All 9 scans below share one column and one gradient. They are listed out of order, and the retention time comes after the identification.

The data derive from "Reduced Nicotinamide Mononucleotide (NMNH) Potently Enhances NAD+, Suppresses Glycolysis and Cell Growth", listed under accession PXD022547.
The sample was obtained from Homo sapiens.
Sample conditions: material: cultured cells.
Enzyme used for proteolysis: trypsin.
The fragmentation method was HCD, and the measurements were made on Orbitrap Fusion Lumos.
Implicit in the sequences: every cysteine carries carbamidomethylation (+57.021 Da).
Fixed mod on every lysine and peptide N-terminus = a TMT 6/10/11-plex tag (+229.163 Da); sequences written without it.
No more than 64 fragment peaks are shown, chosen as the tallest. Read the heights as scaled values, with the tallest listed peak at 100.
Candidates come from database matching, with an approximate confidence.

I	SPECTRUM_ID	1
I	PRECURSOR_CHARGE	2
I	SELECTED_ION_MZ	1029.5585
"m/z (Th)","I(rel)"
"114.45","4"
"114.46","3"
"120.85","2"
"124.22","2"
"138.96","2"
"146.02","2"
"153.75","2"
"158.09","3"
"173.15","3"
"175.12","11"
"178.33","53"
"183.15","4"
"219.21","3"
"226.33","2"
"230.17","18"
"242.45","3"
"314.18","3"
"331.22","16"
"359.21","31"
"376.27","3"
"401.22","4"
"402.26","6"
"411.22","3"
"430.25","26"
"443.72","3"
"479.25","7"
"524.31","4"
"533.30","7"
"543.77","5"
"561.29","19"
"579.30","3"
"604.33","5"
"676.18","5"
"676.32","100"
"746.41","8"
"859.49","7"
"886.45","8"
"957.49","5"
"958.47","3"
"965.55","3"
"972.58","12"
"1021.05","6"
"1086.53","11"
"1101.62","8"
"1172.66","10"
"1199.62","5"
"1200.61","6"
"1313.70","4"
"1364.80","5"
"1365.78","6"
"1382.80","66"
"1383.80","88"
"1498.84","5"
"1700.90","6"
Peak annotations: 676.32 b4, 1383.80 y13 13C, 1382.80 y13, 359.21 b1, 430.25 b2, 561.29 b3, 230.17 whole tag, 972.58 y9, 1086.53 b8, 175.12 y1, 1172.66 y11, 746.41 y7, 1101.62 y10, 886.45 b6, 859.49 y8, 533.30 a3, 402.26 a2, 1365.78 y13-NH3, 1021.05 parent-NH3(2+), 957.49 b7, 1364.80 y13-H2O, 1199.62 b9, 401.22 y4-NH3, 524.31 internal PIAEL, 411.22 internal PIAE, 314.18 y3-NH3, 158.09 y1-NH3
ID: EAMDPIAELLSQLSGVR - firm, 99%
tR = 108.0 min

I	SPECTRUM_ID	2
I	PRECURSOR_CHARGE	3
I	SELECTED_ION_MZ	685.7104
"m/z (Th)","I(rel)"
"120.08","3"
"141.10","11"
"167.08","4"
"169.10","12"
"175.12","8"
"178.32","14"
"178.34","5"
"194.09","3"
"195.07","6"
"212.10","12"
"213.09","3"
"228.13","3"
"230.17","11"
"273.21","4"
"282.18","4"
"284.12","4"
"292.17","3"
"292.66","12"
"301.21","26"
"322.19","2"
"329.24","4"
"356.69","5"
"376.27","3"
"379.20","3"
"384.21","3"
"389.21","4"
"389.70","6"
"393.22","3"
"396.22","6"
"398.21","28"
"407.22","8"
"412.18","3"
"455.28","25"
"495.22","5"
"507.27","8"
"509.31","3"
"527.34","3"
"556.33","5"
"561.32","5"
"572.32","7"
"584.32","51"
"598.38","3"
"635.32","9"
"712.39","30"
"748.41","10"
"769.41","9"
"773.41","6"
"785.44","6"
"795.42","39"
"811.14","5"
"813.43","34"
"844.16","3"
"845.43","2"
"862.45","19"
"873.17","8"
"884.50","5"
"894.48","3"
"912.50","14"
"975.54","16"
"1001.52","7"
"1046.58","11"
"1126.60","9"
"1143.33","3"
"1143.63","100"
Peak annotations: 1143.63 y10, 584.32 b4, 795.42 b6-H2O, 813.43 b6, 712.39 b5, 301.21 b1, 455.28 b3, 862.45 y7, 975.54 y8, 912.50 b7, 169.10 internal PA, 1046.58 y9, 230.17 whole tag, 141.10 internal PA-CO, 748.41 y6, 635.32 y5, 1126.60 y10-NH3, 507.27 y4, 175.12 y1, 572.32 y10(2+), 396.22 internal PALN, 785.44 a6, 884.50 a7, 556.33 a4, 282.18 internal PAL, 284.12 internal PGE, 273.21 a1, 509.31 internal PALNL, 412.18 internal PGEQ, 120.08 immonium F, 228.13 internal LN, 894.48 b7-H2O, 393.22 y3, 845.43 y7-NH3, 322.19 y2
ID: APGEQTVPALNLQNAFR - firm, 99%
tR = 71.9 min

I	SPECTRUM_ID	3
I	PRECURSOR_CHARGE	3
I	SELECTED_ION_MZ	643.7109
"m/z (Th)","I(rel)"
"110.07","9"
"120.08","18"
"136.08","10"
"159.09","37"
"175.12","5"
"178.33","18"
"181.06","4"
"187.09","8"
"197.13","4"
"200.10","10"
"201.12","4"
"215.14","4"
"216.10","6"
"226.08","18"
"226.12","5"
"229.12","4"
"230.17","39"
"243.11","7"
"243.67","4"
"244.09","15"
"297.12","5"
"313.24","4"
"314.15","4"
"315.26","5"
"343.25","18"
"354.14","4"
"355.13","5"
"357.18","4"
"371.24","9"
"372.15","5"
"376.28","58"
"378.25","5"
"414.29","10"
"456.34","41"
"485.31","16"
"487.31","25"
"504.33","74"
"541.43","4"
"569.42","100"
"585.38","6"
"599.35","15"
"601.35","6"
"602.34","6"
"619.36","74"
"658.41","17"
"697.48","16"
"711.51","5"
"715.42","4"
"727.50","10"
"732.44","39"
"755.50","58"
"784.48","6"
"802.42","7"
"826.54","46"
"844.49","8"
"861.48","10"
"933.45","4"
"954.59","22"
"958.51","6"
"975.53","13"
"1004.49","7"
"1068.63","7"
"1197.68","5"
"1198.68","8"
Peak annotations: 569.42 b3, 504.33 y2, 619.36 y3, 376.28 y1, 755.50 b4, 826.54 b5, 456.34 b2, 230.17 whole tag, 732.44 y4, 159.09 immonium W, 487.31 y2-NH3, 954.59 b6, 343.25 b1, 226.08 internal NE-H2O, 244.09 internal NE, 975.53 y6, 200.10 internal AQ, 727.50 a4, 861.48 y5, 243.11 internal QN, 1068.63 b7, 216.10 internal NE-CO, 601.35 y3-H2O, 958.51 y6-NH3, 315.26 a1, 372.15 internal QNE, 1197.68 b8, 229.12 internal LD, 357.18 internal NEL, 201.12 internal LD-CO, 314.15 internal AQN, 354.14 internal QNE-H2O, 541.43 a3, 715.42 y4-NH3
ID: LLLWAQNELDQK - firm, 99%
tR = 91.2 min

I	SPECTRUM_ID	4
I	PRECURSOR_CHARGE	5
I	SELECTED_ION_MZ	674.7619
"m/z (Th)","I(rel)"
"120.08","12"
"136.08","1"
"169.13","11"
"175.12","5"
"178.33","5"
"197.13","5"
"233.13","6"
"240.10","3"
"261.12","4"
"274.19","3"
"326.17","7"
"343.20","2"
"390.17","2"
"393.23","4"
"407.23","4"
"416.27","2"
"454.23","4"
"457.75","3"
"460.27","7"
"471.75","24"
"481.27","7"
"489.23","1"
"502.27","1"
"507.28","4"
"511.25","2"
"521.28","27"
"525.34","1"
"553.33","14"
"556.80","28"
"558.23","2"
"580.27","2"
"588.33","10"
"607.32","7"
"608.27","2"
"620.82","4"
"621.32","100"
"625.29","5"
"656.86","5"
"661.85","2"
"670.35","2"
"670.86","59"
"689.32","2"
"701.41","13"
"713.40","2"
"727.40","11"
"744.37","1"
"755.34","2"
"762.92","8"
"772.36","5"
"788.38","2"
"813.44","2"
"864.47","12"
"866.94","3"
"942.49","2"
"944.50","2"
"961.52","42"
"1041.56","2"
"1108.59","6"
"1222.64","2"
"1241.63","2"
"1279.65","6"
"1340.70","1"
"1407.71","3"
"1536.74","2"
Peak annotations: 621.32 b9(2+), 670.86 b10(2+), 961.52 y7, 556.80 b8(2+), 521.28 b7(2+), 471.75 b6(2+), 553.33 b3, 701.41 y5, 120.08 immonium F, 864.47 y6, 169.13 internal PV-CO, 727.40 b11(2+), 588.33 y4, 762.92 b12(2+), 460.27 y3, 481.27 y7(2+), 326.17 internal PVE, 1279.65 y10, 1108.59 y8, 233.13 internal PY-CO, 197.13 internal PV, 625.29 internal PVEQGN, 175.12 y1, 454.23 internal PVEQ, 261.12 internal PY, 407.23 b5(2+), 1407.71 y11, 274.19 y2, 866.94 y14(2+), 942.49 b6, 416.27 b2, 1222.64 y9, 390.17 internal PYE, 1041.56 b7, 661.85 b10-H2O(2+), 944.50 y7-NH3, 511.25 internal PVEQG, 1241.63 b9, 813.44 b5, 502.27 internal PYLQ, 136.08 immonium Y, 489.23 internal PYEV, 525.34 a3, 1340.70 b10
ID: SVHPYEVAEVIALPVEQGNFPYLQWVR - firm, 99%
tR = 103.8 min

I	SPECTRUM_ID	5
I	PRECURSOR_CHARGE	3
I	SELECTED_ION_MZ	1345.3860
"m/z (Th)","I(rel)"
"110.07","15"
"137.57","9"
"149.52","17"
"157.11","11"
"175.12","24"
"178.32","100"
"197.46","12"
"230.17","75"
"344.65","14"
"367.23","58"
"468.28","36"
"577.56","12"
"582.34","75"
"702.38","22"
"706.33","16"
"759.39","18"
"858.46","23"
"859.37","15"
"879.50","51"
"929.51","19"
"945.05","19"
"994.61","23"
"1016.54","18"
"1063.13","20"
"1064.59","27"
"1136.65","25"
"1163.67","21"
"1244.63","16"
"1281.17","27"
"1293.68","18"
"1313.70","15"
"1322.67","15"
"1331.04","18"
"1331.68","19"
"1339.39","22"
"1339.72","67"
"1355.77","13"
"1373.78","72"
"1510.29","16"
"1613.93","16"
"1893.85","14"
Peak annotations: 230.17 whole tag, 582.34 y6, 1373.78 y14, 1339.72 parent-NH3(3+), 367.23 b1, 879.50 y9, 468.28 b2, 1064.59 y11, 1136.65 y20(2+), 175.12 y1, 994.61 y18(2+), 858.46 b6, 1339.39 parent-H2O(3+), 702.38 b4, 1163.67 y12, 1063.13 y19(2+), 945.05 y17(2+), 929.51 b7, 1331.68 b11, 1016.54 b8, 759.39 b5, 1244.63 b10, 110.07 immonium H, 1322.67 b22-NH3(2+), 1355.77 y14-H2O, 157.11 y1-H2O
ID: HTFSGVASVESSSGEAFHVGKTPIVGQPSIPGGPVR - firm, 99%
tR = 61.5 min

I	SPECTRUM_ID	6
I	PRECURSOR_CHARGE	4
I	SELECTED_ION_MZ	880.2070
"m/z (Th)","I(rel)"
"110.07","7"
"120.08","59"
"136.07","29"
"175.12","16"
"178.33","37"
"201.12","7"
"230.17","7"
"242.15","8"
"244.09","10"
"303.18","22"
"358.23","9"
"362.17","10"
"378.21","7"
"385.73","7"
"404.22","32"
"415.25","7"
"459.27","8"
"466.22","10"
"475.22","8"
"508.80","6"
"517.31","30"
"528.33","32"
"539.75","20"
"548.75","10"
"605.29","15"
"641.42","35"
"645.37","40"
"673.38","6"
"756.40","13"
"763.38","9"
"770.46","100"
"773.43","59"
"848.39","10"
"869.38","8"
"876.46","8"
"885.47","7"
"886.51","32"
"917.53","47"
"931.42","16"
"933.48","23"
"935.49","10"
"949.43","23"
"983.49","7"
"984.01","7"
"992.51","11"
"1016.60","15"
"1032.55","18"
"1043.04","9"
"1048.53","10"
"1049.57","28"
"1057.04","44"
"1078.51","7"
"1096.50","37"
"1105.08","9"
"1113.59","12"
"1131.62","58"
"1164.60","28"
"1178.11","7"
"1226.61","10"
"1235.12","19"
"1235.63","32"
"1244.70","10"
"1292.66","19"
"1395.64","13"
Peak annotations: 770.46 b5, 120.08 immonium F, 773.43 y7, 1131.62 b8, 917.53 b6, 1057.04 b17(2+), 645.37 y6, 641.42 b4, 528.33 b3, 404.22 y4, 1235.63 b20(2+) 13C, 886.51 y8, 517.31 y5, 136.07 immonium Y, 1164.60 y10, 1049.57 y9, 303.18 y3, 1235.12 b20(2+), 1292.66 y11, 1032.55 y9-NH3, 175.12 y1, 1016.60 b7, 756.40 y7-NH3, 1113.59 b18(2+), 1244.70 b9, 935.49 b15(2+), 362.17 internal FVD, 1048.53 b17-NH3(2+), 244.09 internal NE, 1226.61 b20-NH3(2+), 358.23 b1, 1105.08 b18-NH3(2+), 876.46 b14-NH3(2+), 242.15 internal IQ, 984.01 b16-NH3(2+), 378.21 y7-H2O(2+), 110.07 immonium H, 230.17 whole tag, 415.25 b2
ID: QGLLEFVDITATNHTNEIQDYLQQLTGAR - firm, 99%
tR = 105.3 min

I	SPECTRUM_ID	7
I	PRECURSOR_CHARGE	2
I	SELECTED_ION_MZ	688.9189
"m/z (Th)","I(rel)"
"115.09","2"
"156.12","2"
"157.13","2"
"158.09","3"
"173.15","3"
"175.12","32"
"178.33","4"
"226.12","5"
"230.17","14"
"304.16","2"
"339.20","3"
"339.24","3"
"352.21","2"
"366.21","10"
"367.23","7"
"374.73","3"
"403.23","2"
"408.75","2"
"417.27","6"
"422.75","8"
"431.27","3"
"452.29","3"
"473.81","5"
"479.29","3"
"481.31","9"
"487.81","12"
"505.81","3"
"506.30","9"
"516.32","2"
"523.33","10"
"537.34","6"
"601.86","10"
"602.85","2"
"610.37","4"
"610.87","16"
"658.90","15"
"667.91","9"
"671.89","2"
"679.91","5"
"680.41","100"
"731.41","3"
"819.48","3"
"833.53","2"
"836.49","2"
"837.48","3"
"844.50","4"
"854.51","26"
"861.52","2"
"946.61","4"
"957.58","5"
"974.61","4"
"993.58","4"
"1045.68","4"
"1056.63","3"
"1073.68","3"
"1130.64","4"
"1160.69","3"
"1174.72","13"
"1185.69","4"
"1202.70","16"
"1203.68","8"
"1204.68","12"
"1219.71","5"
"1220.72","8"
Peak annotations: 680.41 parent-NH3(2+), 175.12 y1, 854.51 y7, 1202.70 b8, 230.17 whole tag, 487.81 b6(2+), 523.33 b2, 366.21 b4-NH3(2+), 601.86 b8(2+), 506.30 b2-NH3, 422.75 b5-NH3(2+), 367.23 b1, 537.34 b7(2+), 226.12 internal PQ, 679.91 parent-H2O(2+), 957.58 b6-NH3, 844.50 b5-NH3, 993.58 y8-NH3, 1045.68 a7, 1185.69 b8-NH3, 946.61 a6, 974.61 b6, 452.29 internal PQLL, 1073.68 b7, 339.20 internal PQL, 479.29 b6-NH3(2+), 431.27 b5(2+), 731.41 b4-NH3, 158.09 y1-NH3, 374.73 b4(2+), 505.81 y8(2+), 837.48 y7-NH3, 1056.63 b7-NH3, 339.24 a1, 833.53 a5, 516.32 y4, 304.16 y2, 861.52 b5, 836.49 y7-H2O, 403.23 y3
ID: HRPQLLVER - firm, 99%
tR = 24.9 min

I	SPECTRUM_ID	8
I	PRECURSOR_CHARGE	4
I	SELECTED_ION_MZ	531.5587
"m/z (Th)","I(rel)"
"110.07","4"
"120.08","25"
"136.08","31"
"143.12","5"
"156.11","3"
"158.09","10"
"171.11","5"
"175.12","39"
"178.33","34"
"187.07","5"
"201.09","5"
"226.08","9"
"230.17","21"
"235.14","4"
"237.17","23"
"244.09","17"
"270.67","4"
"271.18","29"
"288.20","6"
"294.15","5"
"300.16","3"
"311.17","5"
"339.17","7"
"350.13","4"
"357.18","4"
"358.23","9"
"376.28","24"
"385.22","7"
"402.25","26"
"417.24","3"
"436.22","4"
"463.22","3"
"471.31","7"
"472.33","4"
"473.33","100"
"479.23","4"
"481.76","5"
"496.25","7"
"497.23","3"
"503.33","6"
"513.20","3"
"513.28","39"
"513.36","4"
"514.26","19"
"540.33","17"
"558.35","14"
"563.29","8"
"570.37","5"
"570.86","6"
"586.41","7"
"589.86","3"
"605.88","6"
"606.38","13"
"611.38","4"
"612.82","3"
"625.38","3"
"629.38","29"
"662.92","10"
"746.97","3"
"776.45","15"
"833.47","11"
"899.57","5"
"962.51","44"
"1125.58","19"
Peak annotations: 473.33 y2, 962.51 b7, 136.08 immonium Y, 629.38 b4, 120.08 immonium F, 376.28 y1, 237.17 y2(2+), 230.17 whole tag, 1125.58 b8, 540.33 b3-H2O, 776.45 b5, 558.35 b3, 833.47 b6, 358.23 b1, 471.31 b2, 586.41 y3, 143.12 internal VA-CO, 171.11 internal VA, 187.07 internal GE, 201.09 internal AE, 899.57 y6, 611.38 b4-H2O, 350.13 internal GEY, 300.16 internal VAE, 463.22 internal EYVA
ID: QLSAFGEYVAEILPK - firm, 99%
tR = 101.0 min

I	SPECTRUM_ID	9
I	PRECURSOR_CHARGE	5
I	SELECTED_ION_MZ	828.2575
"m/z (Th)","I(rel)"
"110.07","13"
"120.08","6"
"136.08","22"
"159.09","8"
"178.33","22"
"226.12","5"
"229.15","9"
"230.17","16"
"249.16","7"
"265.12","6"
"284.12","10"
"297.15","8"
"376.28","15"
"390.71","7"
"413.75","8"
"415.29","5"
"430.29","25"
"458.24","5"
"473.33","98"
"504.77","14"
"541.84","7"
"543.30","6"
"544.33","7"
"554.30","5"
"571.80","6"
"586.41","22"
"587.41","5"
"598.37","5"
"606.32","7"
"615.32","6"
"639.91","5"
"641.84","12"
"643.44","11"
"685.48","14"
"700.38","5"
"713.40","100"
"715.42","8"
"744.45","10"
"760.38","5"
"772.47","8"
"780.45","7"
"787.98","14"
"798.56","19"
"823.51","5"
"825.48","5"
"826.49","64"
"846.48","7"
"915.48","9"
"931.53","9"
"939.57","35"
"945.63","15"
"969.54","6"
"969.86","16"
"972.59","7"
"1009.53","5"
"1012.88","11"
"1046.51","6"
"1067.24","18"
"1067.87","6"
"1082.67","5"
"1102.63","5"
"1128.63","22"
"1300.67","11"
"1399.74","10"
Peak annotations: 713.40 b5, 473.33 y2, 826.49 b6, 939.57 b7, 430.29 b2, 586.41 y3, 136.08 immonium Y, 798.56 y5, 230.17 whole tag, 376.28 y1, 945.63 y6, 685.48 y4, 787.98 y12(2+), 110.07 immonium H, 284.12 internal PAD, 297.15 internal APQ, 541.84 y7(2+), 969.54 y23(3+), 120.08 immonium F, 1102.63 b8, 598.37 b4, 639.91 y9(2+), 226.12 internal PQ
ID: SLPADILYEDQQCLVFRDVAPQAPVHFLVIPK - firm, 99%
tR = 101.9 min